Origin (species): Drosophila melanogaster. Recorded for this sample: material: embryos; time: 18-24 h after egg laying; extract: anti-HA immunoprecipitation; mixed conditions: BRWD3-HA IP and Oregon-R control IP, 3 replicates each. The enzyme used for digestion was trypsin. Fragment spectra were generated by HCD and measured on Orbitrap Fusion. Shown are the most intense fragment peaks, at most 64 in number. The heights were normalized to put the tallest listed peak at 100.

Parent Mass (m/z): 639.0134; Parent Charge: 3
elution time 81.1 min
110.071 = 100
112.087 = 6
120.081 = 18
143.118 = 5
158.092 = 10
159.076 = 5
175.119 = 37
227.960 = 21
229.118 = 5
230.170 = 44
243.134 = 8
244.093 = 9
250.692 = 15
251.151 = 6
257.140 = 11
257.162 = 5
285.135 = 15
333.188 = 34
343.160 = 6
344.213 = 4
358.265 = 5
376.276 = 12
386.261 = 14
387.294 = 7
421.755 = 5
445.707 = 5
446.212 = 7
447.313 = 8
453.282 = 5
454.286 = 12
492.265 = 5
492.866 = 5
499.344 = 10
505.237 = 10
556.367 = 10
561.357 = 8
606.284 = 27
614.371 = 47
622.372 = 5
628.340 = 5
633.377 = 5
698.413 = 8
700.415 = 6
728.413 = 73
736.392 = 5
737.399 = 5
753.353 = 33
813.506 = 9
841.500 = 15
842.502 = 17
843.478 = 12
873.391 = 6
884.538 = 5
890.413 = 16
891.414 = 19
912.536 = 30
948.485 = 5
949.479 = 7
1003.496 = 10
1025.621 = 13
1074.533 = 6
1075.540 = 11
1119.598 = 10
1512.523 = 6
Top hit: (+229.16)-GVLDNIALHFTGDASR - confident, 99%
Theoretical neutral mass: 1914.0162 Da; Precursor error: +1.1 ppm; Share of listed intensity explained: 71%; Bond coverage: 12 of 15; Source protein: GEO04055p1 (Dmel\CG15012, Q9VZE2); Location: 2-17; Protein's organism: Drosophila melanogaster; Observed mass: 1914.018 Da
Peak identities:
| m/z | ion |
|---|---|
| 110.071 | immonium H |
| 728.413 | b5 |
| 614.371 | b4 |
| 230.170 | cleaved tag |
| 175.119 | y1 |
| 333.188 | y3 |
| 753.353 | y7 |
| 912.536 | b7 |
| 606.284 | y6 |
| 120.081 | immonium F |
| 890.413 | y8 |
| 841.500 | b6 |
| 285.135 | internal HF |
| 386.261 | b2 |
| 1025.621 | b8 |
| 257.140 | internal HF-CO |
| 1003.496 | y9 |
| 499.344 | b3 |
| 505.237 | y5 |
| 158.092 | y1-NH3 |
| 244.093 | internal GDA |
| 813.506 | a6 |
| 873.391 | y8-NH3 |
| 1074.533 | y10 |
| 700.415 | a5 |
| 112.087 | immonium R-NH3 |
| 251.151 | internal LH |
| 343.160 | internal LDN |
| 884.538 | a7 |
| 358.265 | a2 |
| 229.118 | internal LD |
| 445.707 | y8++ |
| 159.076 | internal TG |